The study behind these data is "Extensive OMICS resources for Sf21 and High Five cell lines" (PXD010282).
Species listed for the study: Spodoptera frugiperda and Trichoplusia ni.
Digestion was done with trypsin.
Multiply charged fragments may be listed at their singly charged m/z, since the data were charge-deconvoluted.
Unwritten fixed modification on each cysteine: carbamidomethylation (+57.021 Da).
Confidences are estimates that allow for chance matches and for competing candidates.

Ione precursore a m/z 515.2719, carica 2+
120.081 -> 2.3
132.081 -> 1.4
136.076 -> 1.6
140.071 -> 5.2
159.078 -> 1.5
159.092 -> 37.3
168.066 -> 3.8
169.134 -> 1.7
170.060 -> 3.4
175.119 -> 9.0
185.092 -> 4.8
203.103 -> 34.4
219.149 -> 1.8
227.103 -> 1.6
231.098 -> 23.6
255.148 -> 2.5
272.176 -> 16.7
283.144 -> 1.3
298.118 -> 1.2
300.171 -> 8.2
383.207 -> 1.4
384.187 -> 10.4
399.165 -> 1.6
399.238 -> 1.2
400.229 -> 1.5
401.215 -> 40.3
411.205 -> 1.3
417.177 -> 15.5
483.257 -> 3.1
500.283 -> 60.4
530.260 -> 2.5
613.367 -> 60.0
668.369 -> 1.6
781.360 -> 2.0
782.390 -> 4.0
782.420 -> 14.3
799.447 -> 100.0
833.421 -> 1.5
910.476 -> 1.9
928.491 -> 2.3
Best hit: TEWIVPER (prob. 99%)
Mods: none
Chemical formula: C47H72N12O14
Calculated monoisotopic mass: 1028.5291 Da
Precursor neutral mass: 1028.529 Da
Order not fixed by the main ion series: P6-E7
Labelled peaks: 175.119 -> y1; 401.215 -> y3; 500.283 -> y4; 613.367 -> y5; 799.447 -> y6; 400.229 -> y6²⁺; 928.491 -> y7; 231.098 -> b2; 417.177 -> b3; 530.260 -> b4; 383.207 -> y3-H2O; 384.187 -> y3-NH3; 483.257 -> y4-NH3; 782.420 -> y6-NH3; 910.476 -> y7-H2O; 399.165 -> b3-H2O; 203.103 -> a2; 227.103 -> int. PE; 272.176 -> int. WI-CO; 300.171 -> int. WI; 399.238 -> int. WIV; 159.092 -> W immonium